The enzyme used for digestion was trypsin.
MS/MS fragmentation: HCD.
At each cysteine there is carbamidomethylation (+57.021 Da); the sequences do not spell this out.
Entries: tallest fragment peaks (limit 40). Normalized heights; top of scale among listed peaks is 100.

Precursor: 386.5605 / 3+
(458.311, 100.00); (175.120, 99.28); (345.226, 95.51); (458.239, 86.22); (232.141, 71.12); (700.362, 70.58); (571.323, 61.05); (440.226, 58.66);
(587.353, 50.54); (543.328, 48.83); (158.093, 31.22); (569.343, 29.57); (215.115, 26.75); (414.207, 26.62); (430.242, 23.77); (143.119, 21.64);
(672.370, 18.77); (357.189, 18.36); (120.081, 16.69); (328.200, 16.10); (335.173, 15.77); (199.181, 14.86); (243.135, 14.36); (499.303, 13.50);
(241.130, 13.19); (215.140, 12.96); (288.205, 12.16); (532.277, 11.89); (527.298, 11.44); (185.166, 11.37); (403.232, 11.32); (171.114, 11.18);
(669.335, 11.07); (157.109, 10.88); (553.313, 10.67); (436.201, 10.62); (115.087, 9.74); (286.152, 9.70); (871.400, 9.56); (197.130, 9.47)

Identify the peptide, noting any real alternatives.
{"REATLELLGR": "99%"}

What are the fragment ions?
175.120 y1, 232.141 y2, 345.226 y3, 458.311 y4, 587.353 y5, 286.152 b2, 357.189 b3, 458.239 b4, 571.323 b5, 700.362 b6, 157.109 y1-H2O, 158.093 y1-NH3, 215.115 y2-NH3, 328.200 y3-NH3, 569.343 y5-H2O, 440.226 b4-H2O, 553.313 b5-H2O, 430.242 a4, 543.328 a5, 672.370 a6, 143.119 internal LG-CO, 171.114 internal LG, 197.130 internal TL-H2O, 215.140 internal TL, 243.135 internal LE